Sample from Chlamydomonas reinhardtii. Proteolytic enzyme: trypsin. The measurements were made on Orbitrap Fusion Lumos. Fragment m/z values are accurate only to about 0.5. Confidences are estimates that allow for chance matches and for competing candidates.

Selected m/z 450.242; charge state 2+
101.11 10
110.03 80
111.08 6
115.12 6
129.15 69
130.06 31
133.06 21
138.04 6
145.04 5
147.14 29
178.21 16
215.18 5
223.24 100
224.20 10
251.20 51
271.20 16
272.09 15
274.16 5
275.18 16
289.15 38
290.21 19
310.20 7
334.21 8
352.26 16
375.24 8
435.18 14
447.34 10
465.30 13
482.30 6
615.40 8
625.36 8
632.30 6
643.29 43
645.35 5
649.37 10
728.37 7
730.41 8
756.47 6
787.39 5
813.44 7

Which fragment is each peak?
y1 147.14
y2 275.18
y3 435.18
y5 649.37
b2 251.20
b3 352.26
b4 465.30
b5 625.36
y1-H2O 129.15
y5-NH3 632.30
b3-H2O 334.21
b4-H2O 447.34
a2 223.24

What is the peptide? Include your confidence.
HITLC[Carbamidomethyl]KQ, probability 99%

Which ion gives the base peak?
The ion at m/z 223.24 is a2, corresponding to the first 2 residues (HI), charge 1+, minus CO.

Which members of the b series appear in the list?
b2, b3, b4 and b5.